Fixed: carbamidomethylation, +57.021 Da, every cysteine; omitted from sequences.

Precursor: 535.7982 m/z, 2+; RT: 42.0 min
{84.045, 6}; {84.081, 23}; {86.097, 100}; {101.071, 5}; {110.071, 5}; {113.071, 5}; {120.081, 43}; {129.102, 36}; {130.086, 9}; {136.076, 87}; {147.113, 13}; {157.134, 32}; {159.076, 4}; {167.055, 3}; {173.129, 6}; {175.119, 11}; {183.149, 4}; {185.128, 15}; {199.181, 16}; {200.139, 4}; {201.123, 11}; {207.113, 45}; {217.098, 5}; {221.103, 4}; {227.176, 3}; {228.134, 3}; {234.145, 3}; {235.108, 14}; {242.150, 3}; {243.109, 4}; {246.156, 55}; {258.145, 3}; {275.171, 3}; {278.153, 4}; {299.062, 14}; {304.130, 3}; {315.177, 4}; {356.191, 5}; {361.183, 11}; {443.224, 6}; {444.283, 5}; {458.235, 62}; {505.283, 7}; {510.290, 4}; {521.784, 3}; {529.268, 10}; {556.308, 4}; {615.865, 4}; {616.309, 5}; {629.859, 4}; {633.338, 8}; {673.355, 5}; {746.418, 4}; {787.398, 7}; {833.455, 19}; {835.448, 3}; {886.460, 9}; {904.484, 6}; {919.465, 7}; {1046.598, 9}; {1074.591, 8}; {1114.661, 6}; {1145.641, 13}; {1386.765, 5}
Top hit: AIVNYSYLK
Estimated probability: 0.99
Could also be: nothing close
Modifications: none
Chemical formula: C51H79N11O14
Intensity explained: 40%
Backbone bonds with an ion: 5 of 8
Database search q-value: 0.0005
Peak annotations:
y1 147.113
y4 510.290
y5 673.355
y6 787.398
y7 886.460
b2 185.128
y1-18 129.102
y1-17 130.086
a2 157.134
Imm-K-17 84.081
Imm-L/I 86.097
Imm-Y 136.076
Likely interfering peptide: YASLQNIMK/2 at m/z 534.28, with b2 235.108, y2 278.153, y4 505.283, y5 633.338, y6 746.418, y7 833.455

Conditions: Taxonomy: Candida albicans. Recorded for this sample: strain: T0; genotype: wild type; material: cells; medium: YPD; time: exponential phase (OD 1.0-1.5). Digestion enzyme: trypsin. MS used: Q Exactive.